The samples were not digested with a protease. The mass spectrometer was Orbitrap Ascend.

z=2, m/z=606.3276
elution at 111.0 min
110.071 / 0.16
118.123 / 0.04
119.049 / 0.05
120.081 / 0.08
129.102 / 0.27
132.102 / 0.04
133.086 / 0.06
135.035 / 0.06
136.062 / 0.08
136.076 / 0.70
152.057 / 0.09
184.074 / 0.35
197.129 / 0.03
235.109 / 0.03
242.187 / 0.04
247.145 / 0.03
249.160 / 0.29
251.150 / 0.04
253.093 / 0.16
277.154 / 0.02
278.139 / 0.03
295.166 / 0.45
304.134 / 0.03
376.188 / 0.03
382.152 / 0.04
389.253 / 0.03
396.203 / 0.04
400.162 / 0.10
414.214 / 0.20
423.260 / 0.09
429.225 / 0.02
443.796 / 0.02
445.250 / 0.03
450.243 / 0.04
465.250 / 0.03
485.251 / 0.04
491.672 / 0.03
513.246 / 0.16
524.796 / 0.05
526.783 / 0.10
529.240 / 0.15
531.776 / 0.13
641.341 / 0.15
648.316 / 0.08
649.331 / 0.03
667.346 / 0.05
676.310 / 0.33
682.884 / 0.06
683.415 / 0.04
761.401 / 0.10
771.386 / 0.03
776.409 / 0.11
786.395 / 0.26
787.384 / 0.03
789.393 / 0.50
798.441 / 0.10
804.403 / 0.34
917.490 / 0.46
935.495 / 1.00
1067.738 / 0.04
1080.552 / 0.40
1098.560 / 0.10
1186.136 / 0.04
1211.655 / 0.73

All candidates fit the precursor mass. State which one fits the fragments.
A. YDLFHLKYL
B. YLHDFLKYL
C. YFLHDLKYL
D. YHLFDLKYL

Which one? B, YLHDFLKYL. Matched b and y ions per candidate: 8 for A, 14 for B, 8 for C and 10 for D.

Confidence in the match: confident
Fragment matches: 110.07 [H immonium], 120.08 [F immonium], 132.10 [y(1)], 136.08 [Y immonium], 242.19 [int. LK], 249.16 [a(2)], 251.15 [int. LH], 253.09 [int. HD], 277.15 [b(2)], 295.17 [y(2)], 376.19 [int. DFL], 389.25 [int. FLK], 396.20 [b(3)-H2O], 400.16 [int. HDF], 414.21 [b(3)], 423.26 [y(3)], 450.24 [b(7)-H2O(2+)], 513.25 [int. LHDF], 524.80 [y(8)(2+)], 529.24 [b(4)], 531.78 [b(8)-H2O(2+)], 648.32 [a(5)], 676.31 [b(5)], 683.42 [y(5)], 761.40 [a(6)], 771.39 [b(6)-H2O], 789.39 [b(6)], 798.44 [y(6)], 917.49 [b(7)], 935.50 [y(7)], 1080.55 [b(8)], 1211.66 [p]